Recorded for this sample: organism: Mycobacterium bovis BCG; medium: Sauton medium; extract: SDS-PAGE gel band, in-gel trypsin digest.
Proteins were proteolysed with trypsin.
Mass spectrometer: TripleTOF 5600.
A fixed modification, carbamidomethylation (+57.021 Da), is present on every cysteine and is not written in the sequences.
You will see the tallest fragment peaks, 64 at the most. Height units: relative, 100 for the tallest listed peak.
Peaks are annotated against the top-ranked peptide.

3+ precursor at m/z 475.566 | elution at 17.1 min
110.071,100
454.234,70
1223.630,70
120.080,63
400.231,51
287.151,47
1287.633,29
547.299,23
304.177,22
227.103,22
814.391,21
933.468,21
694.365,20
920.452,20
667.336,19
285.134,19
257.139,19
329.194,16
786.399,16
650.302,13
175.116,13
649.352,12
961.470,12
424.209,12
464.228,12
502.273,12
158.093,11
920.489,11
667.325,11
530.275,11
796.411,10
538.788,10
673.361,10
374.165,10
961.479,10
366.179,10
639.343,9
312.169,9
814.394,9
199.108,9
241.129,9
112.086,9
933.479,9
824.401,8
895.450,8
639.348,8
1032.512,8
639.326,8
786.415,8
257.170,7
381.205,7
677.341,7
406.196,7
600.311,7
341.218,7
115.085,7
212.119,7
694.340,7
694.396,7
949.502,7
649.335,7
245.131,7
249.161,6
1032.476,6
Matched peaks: 175.12 = y1 +R, 464.23 = y4 +AAM(ox), 1287.63 = y10, 285.13 = b2 +HF, 667.34 = b5 +RPE, 814.39 = b6 +F, 961.47 = b7 +F, 1032.51 = b8 +A, 158.09 = y1-NH3, 329.19 = y3-CH4SO, 400.23 = y4-CH4SO, 547.30 = y5-CH4SO, 694.37 = y6-CH4SO, 1223.63 = y10-CH4SO, 424.21 = b3-NH3, 212.12 = b3-H2O++, 650.30 = b5-NH3, 257.14 = a2, 933.48 = a7, 454.23 = prec-CH4SO+++, 366.18 = internal-FFA, 530.28 = internal-FRPE, 110.07 = imm H, 112.09 = imm R-NH3, 120.08 = imm F
Putative peptide: HFRPEFFAAM(ox)R [99%]
Modifications: oxidation on M10
Elemental formula: C66H93N19O15S
Measured neutral mass: 1423.676 Da